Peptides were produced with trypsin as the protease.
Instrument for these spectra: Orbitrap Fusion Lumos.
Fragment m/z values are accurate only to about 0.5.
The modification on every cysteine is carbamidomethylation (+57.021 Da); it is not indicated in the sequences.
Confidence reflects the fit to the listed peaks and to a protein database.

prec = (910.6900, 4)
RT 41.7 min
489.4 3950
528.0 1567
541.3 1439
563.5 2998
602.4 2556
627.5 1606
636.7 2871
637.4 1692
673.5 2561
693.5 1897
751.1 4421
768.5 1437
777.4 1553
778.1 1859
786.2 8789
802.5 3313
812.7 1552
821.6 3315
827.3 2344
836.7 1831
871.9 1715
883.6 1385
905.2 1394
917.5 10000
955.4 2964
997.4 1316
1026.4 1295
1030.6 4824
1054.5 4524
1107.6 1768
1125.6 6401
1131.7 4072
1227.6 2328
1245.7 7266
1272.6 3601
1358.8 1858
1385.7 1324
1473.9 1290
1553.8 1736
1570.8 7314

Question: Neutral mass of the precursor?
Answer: That works out to 3638.731 Da: (m/z − 1.00728) × 4.

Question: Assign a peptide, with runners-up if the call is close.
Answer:
1. ESDSHAAEQVAFLDAVAAGEAPDINTIDEALSVQR | 0.99

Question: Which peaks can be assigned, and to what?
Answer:
- 489.4: y4
- 602.4: y5 +L
- 673.5: y6 +A
- 802.5: y7 +E
- 917.5: y8 +D
- 1030.6: y9 +I
- 1131.7: y10 +T
- 1245.7: y11 +N
- 1358.8: y12 +I
- 1473.9: y13 +D
- 1570.8: y14 +P
- 821.6: y15^2 +A
- 827.3: b8
- 955.4: b9 +Q
- 1054.5: b10 +V
- 528.0: b10^2
- 1125.6: b11 +A
- 563.5: b11^2
- 1272.6: b12 +F
- 1385.7: b13 +L
- 693.5: b13^2
- 751.1: b14^2 +D
- 871.9: b17^2 +AVA
- 1227.6: y11-18
- 1553.8: y14-17
- 1107.6: b11-18
- 786.2: y14^2 or b15^2

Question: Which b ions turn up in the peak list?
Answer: b8, b9, b10, b11, b12, b13, b14 and b17.